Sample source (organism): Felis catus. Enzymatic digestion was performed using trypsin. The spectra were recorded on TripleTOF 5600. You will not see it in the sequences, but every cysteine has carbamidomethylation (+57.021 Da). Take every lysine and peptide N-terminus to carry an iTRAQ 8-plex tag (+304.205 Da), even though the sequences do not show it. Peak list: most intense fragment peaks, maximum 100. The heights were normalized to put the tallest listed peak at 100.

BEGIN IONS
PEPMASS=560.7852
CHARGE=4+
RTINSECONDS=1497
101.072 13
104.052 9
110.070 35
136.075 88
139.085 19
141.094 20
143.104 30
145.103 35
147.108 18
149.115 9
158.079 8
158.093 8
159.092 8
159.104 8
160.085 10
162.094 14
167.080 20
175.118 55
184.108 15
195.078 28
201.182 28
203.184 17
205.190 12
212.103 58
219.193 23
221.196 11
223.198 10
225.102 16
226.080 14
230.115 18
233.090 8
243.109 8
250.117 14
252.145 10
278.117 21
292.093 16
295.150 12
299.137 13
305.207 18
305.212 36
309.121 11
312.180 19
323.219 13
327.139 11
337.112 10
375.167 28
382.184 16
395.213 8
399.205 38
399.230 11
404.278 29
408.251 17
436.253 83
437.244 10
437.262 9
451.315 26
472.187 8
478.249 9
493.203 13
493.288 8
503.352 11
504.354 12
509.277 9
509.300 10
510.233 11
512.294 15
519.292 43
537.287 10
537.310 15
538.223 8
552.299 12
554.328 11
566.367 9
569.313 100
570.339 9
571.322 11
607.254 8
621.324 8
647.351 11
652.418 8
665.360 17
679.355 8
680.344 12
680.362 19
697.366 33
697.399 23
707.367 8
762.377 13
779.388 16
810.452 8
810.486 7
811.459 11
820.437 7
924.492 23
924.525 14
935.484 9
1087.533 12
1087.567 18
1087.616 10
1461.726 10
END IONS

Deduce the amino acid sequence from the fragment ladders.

Precursor neutral mass is 2239.112 Da (m/z 560.7852, charge state 4+).

y series, read from the C-terminus, beginning at water plus a proton (19.018):
y1 175.118: +156.100 = R
y2 312.180: +137.062 = H
y3 399.205: +87.025 = S
y4 512.294: +113.089 = L/I
y5 569.313: +57.019 = G
y6 697.366: +128.053 = Q
y7 810.452: +113.086 = L/I
y8 924.492: +114.040 = N
y9 1087.567: +163.075 = Y
y ion 1461.726: +374.159 = a stretch that the mass alone does not identify
Interval from the last y ion to the full peptide (MH+): 778.39 = a stretch that the mass alone does not identify

b ladder, starting at 1.007 for a proton, read from the N-terminus:
b1 436.253: +435.246 = M with the terminal +304.21
b2 537.310: +101.057 = T
b3 665.360: +128.050 = Q
b4 779.388: +114.028 = N

That gives MTQN[374.159]YNLQGLSHR; these steps do not settle the rest. I and L are not distinguished.

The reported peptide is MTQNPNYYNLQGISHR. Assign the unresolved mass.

Gap 374.159 -> PNY (374.159)
The peptide's calculated mass is 2239.111 Da.

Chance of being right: 99%
Marked peaks:
175.118  y1
312.180  y2
399.205  y3
512.294  y4
569.313  y5
697.366  y6
810.452  y7
924.492  y8
1087.567  y9
1461.726  y12
436.253  b1
537.310  b2
665.360  b3
779.388  b4
158.093  y1-NH3
295.150  y2-NH3
382.184  y3-NH3
552.299  y5-NH3
679.355  y6-H2O
680.344  y6-NH3
519.292  b2-H2O
647.351  b3-H2O
762.377  b4-NH3
408.251  a1
509.300  a2
184.108  NP-CO internal
212.103  NP internal
243.109  QN internal
375.167  PNY internal
101.072  immonium Q
104.052  immonium M
110.070  immonium H
136.075  immonium Y
305.212  whole tag